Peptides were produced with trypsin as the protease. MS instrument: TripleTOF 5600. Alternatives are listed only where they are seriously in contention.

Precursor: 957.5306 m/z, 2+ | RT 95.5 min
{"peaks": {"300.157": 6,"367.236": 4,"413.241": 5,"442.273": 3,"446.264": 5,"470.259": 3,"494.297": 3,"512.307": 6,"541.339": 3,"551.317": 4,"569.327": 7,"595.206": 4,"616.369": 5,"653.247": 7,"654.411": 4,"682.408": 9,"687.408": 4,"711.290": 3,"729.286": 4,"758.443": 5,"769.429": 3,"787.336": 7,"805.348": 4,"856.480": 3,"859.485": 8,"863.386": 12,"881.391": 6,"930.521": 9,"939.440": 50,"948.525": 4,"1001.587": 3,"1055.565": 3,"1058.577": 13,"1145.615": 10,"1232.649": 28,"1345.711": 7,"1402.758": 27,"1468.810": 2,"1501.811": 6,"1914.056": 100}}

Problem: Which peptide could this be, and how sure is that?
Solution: EGLLVGISSGAATAAAVEVAK (prob. 0.99)

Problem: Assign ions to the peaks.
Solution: 1914.056 prec, 1232.649 y14, 1402.758 y16, 1058.577 y12, 1145.615 y13, 930.521 y10, 682.408 b7, 859.485 y9, 569.327 b6, 1345.711 y15, 300.157 b3, 1501.811 y17, 512.307 b5, 616.369 y6, 758.443 y8, 446.264 y4, 413.241 b4, 551.317 b6-H2O, 687.408 y7, 948.525 prec-H2O 2+, 1055.565 b12, 494.297 b5-H2O, 856.480 b9, 1468.810 b17

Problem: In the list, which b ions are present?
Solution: b3, b4, b5, b6, b7, b9, b12 and b17.

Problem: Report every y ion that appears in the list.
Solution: y4, y6, y7, y8, y9, y10, y12, y13, y14, y15, y16 and y17.

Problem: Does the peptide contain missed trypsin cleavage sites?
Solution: Missed cleavages: none.

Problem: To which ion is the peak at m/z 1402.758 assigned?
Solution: The annotation at m/z 1402.758 is y16, which stands for the last 16 residues (GISSGAATAAAVEVAK), charge 1+.